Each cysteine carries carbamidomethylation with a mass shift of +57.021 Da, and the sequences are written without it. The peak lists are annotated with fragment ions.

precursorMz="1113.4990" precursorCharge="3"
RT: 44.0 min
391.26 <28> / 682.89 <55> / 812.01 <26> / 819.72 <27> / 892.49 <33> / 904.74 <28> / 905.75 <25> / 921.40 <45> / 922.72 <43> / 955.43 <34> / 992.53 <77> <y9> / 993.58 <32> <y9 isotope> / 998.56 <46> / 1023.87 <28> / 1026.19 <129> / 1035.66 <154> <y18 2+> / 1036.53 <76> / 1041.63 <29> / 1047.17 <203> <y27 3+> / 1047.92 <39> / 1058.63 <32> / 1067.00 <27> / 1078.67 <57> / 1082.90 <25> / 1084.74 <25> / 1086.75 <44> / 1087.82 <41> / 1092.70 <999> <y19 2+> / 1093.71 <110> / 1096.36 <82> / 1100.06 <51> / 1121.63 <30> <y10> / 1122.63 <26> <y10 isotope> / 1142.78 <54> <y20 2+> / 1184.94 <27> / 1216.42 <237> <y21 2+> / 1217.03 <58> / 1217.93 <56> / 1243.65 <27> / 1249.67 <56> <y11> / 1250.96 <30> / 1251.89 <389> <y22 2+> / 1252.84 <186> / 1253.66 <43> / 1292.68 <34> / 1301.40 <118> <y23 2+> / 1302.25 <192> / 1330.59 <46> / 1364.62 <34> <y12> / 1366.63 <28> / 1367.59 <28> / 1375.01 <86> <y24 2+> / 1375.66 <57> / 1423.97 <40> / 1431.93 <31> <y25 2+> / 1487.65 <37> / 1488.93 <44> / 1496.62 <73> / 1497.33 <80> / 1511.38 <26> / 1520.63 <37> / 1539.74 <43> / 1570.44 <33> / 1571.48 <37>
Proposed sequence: TVM[Oxidation]ENFVAFVDKCCAADDKEACFAVE[Methyl]GPK
Confidence: 0.35
Measured neutral mass: 3337.475 Da

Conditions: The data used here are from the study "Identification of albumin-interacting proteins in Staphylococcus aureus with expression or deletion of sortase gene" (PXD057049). Species: Staphylococcus aureus. Proteolysis: trypsin. The instrument was LTQ Orbitrap Elite, and the fragmentation method was CID. Fragment masses are of low resolution, good to about 0.5 m/z.